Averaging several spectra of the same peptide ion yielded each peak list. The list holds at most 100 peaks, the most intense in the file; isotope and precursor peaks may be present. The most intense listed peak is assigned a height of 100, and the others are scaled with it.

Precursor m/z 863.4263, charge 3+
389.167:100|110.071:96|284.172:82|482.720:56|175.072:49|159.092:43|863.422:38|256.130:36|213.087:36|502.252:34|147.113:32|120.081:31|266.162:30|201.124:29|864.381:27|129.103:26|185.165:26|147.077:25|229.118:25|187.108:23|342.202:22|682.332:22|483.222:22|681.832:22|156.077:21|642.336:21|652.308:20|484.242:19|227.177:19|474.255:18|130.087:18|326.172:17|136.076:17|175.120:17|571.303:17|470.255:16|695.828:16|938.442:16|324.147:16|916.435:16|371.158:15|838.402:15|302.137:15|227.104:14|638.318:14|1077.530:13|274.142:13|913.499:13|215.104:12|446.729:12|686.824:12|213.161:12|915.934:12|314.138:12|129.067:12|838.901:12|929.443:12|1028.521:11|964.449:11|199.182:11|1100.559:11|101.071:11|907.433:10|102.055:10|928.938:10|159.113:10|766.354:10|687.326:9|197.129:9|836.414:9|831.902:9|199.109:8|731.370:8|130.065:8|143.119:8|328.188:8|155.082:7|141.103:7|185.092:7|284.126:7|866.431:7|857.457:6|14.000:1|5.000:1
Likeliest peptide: SSVDILVPDLPESVADATVATWHK with a potassium ion in place of a proton (+37.956 Da) (unlocalised)
Reliability: 0.99
From protein: Dihydrolipoyllysine-residue succinyltransferase component of 2-oxoglutarate dehydrogenase complex (sucB, P0AFG6)
Residues: 2-25
Species: Escherichia coli
Annotated peaks: y1 147.113; y2 284.172; y3 470.255; y4 571.303; y5 642.336; y8 913.499; y9 1028.521; y20++ 1100.559; b2 175.072; b3 274.142; b4 389.167; b5 502.252; b9 964.449; b10 1077.530; y1-H2O 129.103; y1-NH3 130.087; y2-H2O 266.162; y17-H2O++ 928.938; b3-H2O 256.130; b4-H2O 371.158; b5-H2O 484.242; a2 147.077; a5 474.255; parent+++ 863.422; int SV-CO 159.113; int LV-CO 185.165; int SV 187.108; int VP 197.129; int PE-CO 199.109; int IL-CO 199.182; int TV 201.124; int LV 213.161; int VD 215.104; int PE 227.104; int IL 227.177; int DI 229.118; int SVD-H2O 284.126; int SVD 302.137; int PES 314.138; int WH 324.147; int VDI 328.188; int DIL 342.202; immonium E 102.055; immonium H 110.071; immonium W 159.092; y17-H2O++ iso1 929.443

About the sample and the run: Organism: Escherichia coli. Peptides were fragmented with HCD.